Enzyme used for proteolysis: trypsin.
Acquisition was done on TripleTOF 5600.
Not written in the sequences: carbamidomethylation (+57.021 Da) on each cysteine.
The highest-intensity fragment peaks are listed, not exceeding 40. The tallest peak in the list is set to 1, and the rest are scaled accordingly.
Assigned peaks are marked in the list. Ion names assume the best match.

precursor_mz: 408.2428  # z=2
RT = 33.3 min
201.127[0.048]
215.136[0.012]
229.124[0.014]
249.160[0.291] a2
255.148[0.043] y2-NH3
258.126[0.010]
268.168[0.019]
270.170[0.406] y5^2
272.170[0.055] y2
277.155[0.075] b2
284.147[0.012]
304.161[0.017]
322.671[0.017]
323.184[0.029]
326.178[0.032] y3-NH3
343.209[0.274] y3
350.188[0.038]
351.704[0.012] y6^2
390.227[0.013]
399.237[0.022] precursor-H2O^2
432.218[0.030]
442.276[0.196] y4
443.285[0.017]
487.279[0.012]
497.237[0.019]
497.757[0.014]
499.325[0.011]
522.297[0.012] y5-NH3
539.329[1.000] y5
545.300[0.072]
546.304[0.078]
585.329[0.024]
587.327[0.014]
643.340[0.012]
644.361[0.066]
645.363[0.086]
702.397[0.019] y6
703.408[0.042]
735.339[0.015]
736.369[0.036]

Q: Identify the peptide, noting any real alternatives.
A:
1) LYPVAPR - very strong